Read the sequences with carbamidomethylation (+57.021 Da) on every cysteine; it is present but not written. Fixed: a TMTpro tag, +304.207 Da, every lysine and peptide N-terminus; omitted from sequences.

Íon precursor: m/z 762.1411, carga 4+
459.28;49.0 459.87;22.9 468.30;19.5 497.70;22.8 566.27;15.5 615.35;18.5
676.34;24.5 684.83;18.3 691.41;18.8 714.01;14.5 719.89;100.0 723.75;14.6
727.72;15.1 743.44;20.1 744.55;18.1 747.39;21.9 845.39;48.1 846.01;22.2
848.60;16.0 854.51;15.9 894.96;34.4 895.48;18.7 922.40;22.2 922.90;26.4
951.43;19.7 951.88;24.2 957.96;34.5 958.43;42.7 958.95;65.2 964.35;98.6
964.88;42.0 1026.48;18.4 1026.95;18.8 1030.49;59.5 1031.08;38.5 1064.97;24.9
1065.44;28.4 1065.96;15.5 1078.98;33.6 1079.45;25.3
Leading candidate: FYQHNHAEEFSFATDKPNVR (fairly high)
Calculated monoisotopic mass: 3044.5390 Da; Error: -1.2 ppm; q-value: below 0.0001; Species: Streptomyces formicae
Annotated peaks: 459.28 [y5++] | 676.34 [y9++] | 719.89 [y10++] | 922.90 [y13++] | 958.43 [y14++] | 1026.95 [y15++] | 684.83 [y15+++] | 615.35 [b2] | 743.44 [b3] | 497.70 [b5++] | 1065.44 [b15++] | 468.30 [y4-NH3]

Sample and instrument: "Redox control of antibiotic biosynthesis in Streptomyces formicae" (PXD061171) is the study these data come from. organism=Streptomyces formicae. The peptides come from proteins digested with trypsin. Acquisition: CID on Orbitrap Eclipse. Fragment masses are of low resolution, good to about 0.5 m/z.